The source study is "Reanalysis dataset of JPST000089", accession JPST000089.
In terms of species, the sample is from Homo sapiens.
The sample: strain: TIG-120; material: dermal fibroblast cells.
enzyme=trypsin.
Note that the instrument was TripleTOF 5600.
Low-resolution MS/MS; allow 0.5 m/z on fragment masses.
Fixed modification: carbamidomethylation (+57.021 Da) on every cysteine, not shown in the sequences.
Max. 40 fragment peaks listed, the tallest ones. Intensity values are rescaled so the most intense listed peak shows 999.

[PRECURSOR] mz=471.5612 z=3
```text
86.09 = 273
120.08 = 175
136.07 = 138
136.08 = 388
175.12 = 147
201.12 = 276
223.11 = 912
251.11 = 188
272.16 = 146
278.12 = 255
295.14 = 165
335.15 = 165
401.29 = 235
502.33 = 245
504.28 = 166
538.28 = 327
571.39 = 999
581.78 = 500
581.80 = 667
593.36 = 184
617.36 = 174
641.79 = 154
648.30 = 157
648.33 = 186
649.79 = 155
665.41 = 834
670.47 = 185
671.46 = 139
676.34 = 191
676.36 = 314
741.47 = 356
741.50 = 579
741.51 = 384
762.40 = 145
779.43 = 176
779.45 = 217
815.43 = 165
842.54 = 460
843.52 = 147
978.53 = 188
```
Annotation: 175.12 = y1 +R, 571.39 = y5, 741.50 = y7 +GL, 649.79 = y12^2, 401.29 = b3 +DRE, 201.12 = b3^2, 842.54 = b8, 86.09 = L/I immonium, 843.52 = b8 isotope
Putative peptide: DREAAEGLGSHDR - fair